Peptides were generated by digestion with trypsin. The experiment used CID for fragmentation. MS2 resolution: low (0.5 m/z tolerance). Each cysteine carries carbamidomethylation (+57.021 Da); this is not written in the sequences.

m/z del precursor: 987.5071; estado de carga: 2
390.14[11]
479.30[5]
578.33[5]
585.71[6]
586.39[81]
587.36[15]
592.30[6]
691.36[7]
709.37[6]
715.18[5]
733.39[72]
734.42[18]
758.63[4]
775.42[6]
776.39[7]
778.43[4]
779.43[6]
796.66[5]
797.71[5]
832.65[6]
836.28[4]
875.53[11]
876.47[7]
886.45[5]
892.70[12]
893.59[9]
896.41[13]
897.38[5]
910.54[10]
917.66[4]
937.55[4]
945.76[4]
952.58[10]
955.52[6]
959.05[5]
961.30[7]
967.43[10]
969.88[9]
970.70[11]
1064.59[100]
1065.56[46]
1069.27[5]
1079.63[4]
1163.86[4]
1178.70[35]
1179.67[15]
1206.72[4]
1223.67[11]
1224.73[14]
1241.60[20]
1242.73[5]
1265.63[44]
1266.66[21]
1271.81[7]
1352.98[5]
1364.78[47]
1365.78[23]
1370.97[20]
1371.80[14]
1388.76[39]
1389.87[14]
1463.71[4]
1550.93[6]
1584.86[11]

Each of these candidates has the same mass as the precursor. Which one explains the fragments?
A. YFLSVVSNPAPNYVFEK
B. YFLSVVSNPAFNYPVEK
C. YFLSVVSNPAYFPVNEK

Select C (YFLSVVSNPAYFPVNEK). b and y ions matched to peaks: 13 for A, 13 for B and 19 for C.

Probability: 99%
What each peak is: 390.14 [y3 +NEK], 586.39 [y5 +PV], 733.39 [y6 +F], 896.41 [y7 +Y], 967.43 [y8 +A], 1064.59 [y9 +P], 1178.70 [y10 +N], 1265.63 [y11 +S], 1364.78 [y12 +V], 1463.71 [y13 +V], 1550.93 [y14 +S], 832.65 [y15++ +L], 709.37 [b6], 910.54 [b8 +SN], 1241.60 [b11 +PAY], 1388.76 [b12 +F], 1584.86 [b14 +PV], 592.30 [b5-H2O], 691.36 [b6-H2O], 778.43 [b7-H2O], 779.43 [b7-NH3], 1223.67 [b11-H2O], 1224.73 [b11-NH3], 587.36 [y5 isotope], 734.42 [y6 isotope], 897.38 [y7 isotope], 1065.56 [y9 isotope], 1179.67 [y10 isotope], 1242.73 [b11 isotope], 1266.66 [y11 isotope], 1365.78 [y12 isotope], 1389.87 [b12 isotope]